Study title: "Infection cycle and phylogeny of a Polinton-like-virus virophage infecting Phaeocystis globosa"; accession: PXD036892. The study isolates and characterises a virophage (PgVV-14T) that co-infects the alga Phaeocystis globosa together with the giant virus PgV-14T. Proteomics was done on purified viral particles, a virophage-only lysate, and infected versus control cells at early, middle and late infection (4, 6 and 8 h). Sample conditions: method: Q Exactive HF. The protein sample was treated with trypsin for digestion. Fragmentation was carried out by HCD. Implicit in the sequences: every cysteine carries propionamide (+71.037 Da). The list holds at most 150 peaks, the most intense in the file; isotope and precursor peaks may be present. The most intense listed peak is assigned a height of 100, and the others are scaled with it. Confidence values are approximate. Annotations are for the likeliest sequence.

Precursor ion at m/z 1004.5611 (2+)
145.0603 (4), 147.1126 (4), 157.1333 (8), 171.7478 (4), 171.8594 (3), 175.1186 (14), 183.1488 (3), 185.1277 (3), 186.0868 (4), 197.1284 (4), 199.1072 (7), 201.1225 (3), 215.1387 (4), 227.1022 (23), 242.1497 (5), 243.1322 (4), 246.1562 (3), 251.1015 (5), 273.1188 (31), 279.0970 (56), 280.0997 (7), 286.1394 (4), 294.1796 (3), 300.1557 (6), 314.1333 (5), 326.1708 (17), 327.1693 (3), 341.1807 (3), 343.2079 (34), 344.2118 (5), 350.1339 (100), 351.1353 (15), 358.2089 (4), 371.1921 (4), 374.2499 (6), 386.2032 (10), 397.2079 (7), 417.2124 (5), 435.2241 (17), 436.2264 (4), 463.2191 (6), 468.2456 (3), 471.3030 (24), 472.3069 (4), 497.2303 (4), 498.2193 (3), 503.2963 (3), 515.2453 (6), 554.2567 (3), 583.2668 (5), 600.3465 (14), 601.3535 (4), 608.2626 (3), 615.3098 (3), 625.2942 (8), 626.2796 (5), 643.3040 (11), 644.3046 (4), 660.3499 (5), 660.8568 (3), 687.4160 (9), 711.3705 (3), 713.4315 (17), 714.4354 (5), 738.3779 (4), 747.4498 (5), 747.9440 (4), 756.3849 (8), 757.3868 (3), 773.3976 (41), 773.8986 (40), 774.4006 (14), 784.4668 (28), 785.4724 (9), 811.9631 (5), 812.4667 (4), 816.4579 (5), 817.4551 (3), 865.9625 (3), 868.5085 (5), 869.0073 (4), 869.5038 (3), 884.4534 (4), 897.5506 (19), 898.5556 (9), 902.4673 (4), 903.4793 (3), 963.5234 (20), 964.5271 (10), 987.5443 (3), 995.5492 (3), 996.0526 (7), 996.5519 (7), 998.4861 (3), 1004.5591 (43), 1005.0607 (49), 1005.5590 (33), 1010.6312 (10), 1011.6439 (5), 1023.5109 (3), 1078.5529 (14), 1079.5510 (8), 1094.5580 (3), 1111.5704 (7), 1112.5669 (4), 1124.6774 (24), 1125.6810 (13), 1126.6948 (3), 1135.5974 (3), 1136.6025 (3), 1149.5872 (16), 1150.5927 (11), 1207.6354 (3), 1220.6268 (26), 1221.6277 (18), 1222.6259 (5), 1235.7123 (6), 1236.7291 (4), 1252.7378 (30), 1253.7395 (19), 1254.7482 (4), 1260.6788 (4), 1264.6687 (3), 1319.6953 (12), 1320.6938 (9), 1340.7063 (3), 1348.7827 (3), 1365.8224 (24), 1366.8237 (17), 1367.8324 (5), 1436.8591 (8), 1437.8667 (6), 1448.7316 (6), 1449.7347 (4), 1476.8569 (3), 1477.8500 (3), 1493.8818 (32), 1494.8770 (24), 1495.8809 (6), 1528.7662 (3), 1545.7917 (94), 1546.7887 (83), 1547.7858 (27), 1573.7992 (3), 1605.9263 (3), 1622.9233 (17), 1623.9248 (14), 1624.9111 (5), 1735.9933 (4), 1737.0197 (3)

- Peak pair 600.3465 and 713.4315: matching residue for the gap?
  Between the peaks lies a gap of 113.0850, matching leucine or isoleucine (L/I), for which the residue mass is 113.0841.

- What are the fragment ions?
  m/z 175.1186: y1
m/z 246.1562: y2
m/z 343.2079: y3
m/z 471.3030: y4
m/z 600.3465: y5
m/z 713.4315: y6
m/z 784.4668: y7
m/z 897.5506: y8
m/z 1010.6312: y9
m/z 1124.6774: y10
m/z 1252.7378: y11
m/z 1365.8224: y12
m/z 1436.8591: y13
m/z 1493.8818: y14
m/z 747.4498: y14++
m/z 1622.9233: y15
m/z 811.9631: y15++
m/z 1735.9933: y16
m/z 868.5085: y16++
m/z 145.0603: b2
m/z 273.1188: b3
m/z 386.2032: b4
m/z 515.2453: b5
m/z 643.3040: b7
m/z 756.3849: b8
m/z 884.4534: b9
m/z 998.4861: b10
m/z 1111.5704: b11
m/z 1235.7123: y11-NH3
m/z 1348.7827: y12-NH3
m/z 1476.8569: y14-NH3
m/z 497.2303: b5-H2O
m/z 498.2193: b5-NH3
m/z 554.2567: b6-H2O
m/z 625.2942: b7-H2O
m/z 626.2796: b7-NH3
m/z 738.3779: b8-H2O
m/z 1094.5580: b11-NH3
m/z 1207.6354: b12-NH3
m/z 358.2089: a4
m/z 615.3098: a7
m/z 995.5492: parent-H2O++
m/z 996.0526: parent-NH3++
m/z 1004.5591: parent++
m/z 157.1333: internal-AL-CO
m/z 185.1277: internal-AL
m/z 186.0868: internal-GQ
m/z 215.1387: internal-LE-CO
m/z 242.1497: internal-QL
m/z 243.1322: internal-LE
m/z 300.1557: internal-LEG
m/z 371.1921: internal-QLE
m/z 344.2118: y3 isotope
m/z 472.3069: y4 isotope
m/z 601.3535: y5 isotope
m/z 644.3046: b7 isotope
m/z 714.4354: y6 isotope
m/z 757.3868: b8 isotope
m/z 785.4724: y7 isotope
m/z 812.4667: y15++ isotope
m/z 869.0073: y16++ isotope
m/z 869.5038: y16++ 2nd isotope
m/z 898.5556: y8 isotope
m/z 996.5519: parent-NH3++ isotope
m/z 1005.0607: parent++ isotope
m/z 1005.5590: parent++ 2nd isotope
m/z 1112.5669: b11 isotope
m/z 1125.6810: y10 isotope
m/z 1253.7395: y11 isotope
m/z 1254.7482: y11 2nd isotope
m/z 1366.8237: y12 isotope
m/z 1367.8324: y12 2nd isotope
m/z 1437.8667: y13 isotope
m/z 1477.8500: y14-NH3 isotope
m/z 1494.8770: y14 isotope
m/z 1495.8809: y14 2nd isotope
m/z 1623.9248: y15 isotope

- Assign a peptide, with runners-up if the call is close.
  SGQLEGALQNLLALEKPAR
ID confidence: firm, 99%

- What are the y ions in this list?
  y1, y2, y3, y4, y5, y6, y7, y8, y9, y10, y11, y12, y13, y14, y15 and y16.

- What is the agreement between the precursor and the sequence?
  Error in ppm: -1.8 (calculated m/z 1004.5629).

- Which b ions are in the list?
  b2, b3, b4, b5, b7, b8, b9, b10 and b11.

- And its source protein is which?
  PCI domain-containing protein (PANT1444_LOCUS13796, A0A7S0EX62, Phaeocystis antarctica), residues 62 to 80.